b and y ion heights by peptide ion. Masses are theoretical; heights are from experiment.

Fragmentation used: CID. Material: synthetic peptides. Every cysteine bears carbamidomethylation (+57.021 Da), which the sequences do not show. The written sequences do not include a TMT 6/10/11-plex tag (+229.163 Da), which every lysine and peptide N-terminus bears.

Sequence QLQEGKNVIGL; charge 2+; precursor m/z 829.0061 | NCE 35
358.229	9	b1
471.313	6	b2
571.850	7	b6 2+
599.371	8	b3
628.872	28	b7 2+
678.406	87	b8 2+
728.414	14	b4
734.948	100	b9 2+
763.459	35	b10 2+
785.435	2	b5
872.577	1	y6
929.598	14	y7
1058.641	7	y8
1142.693	2	b6
1186.699	7	y9
1299.783	8	y10

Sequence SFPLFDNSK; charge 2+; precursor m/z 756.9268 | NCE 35
317.202	28	b1
346.692	2	y4 2+
376.276	22	y1
420.227	1	y5 2+
463.308	11	y2
464.271	41	b2
525.295	8	y7 2+
561.323	5	b3
577.351	75	y3
598.829	5	y8 2+
674.407	18	b4
692.378	35	y4
821.476	14	b5
839.446	29	y5
936.503	66	b6
952.530	8	y6
1049.583	100	y7
1050.546	42	b7
1137.578	7	b8
1196.651	16	y8

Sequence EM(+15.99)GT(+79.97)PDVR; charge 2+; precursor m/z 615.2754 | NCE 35
175.119	3	y1
274.187	100	y2
359.213	4	b1
389.214	1	y3
486.267	74	y4
506.248	1	b2
563.270	1	b3
667.281	1	y5
744.284	8	b4
841.336	1	b5
871.338	1	y7
956.363	65	b6
1055.432	4	b7

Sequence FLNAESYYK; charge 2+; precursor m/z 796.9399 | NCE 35
376.276	65	y1
377.239	100	b1
490.323	59	b2
539.339	68	y2
604.366	91	b3
675.403	68	b4
702.402	47	y3
789.434	90	y4
804.445	60	b5
891.477	39	b6
918.477	62	y5
989.514	70	y6
1054.541	37	b7
1103.557	100	y7
1216.641	76	y8
1217.604	73	b8

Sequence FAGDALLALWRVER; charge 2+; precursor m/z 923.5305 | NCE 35
377.239	10	b1
403.230	3	y3
448.276	9	b2
505.297	6	b3
613.872	25	y10 2+
620.324	100	b4
671.385	1	y11 2+
691.361	12	b5
722.419	12	b11 2+
735.415	3	y13 2+
745.410	3	y5
771.953	10	b12 2+
804.445	22	b6
836.475	61	b13 2+
858.494	6	y6
988.567	12	b8
1042.616	3	y8
1101.651	9	b9
1155.700	1	y9
1226.737	57	y10
1287.730	3	b10
1341.764	1	y11
1398.785	1	y12
1443.831	3	b11
1469.822	3	y13
1671.942	20	b13

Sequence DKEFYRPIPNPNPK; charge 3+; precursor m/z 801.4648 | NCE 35
342.716	4	y4 2+
345.197	8	b1
376.276	21	y1
416.252	4	b3 2+
448.264	4	y6 2+
473.328	100	y2
489.787	8	b4 2+
571.318	8	b5 2+
587.371	8	y3
631.383	8	y9 2+
649.369	42	b6 2+
684.424	83	y4
697.895	8	b7 2+
702.455	8	b2
712.914	12	y10 2+
754.437	25	b8 2+
786.448	92	y11 2+
831.498	29	b3
850.970	25	y12 2+
859.985	63	b10 2+
895.520	63	y6
965.533	96	b12 2+
978.566	4	b4
1008.604	4	y7
1014.059	8	b13 2+
1029.599	46	y13 2+
1105.657	33	y8
1141.629	8	b5
1297.730	4	b6
1507.867	4	b8

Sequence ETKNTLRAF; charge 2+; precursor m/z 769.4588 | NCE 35
253.658	1	y4 2+
359.213	15	b1
393.224	4	y3
460.260	4	b2
466.284	5	b4 2+
506.309	8	y4
516.808	13	b5 2+
539.832	2	y7 2+
573.350	15	b6 2+
590.356	67	y8 2+
607.356	9	y5
651.401	100	b7 2+
686.919	31	b8 2+
721.399	22	y6
817.518	5	b3
931.561	9	b4
1032.609	8	b5
1078.657	5	y7
1145.693	6	b6
1179.705	17	y8

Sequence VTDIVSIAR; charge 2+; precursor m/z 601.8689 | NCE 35
175.119	5	y1
329.239	13	b1
359.240	3	y3
387.229	1	y7 2+
430.286	5	b2
446.272	4	y4
545.341	87	y5
658.425	100	y6
757.466	15	b5
773.452	7	y7
844.498	17	b6
874.499	35	y8
957.582	6	b7
1028.619	19	b8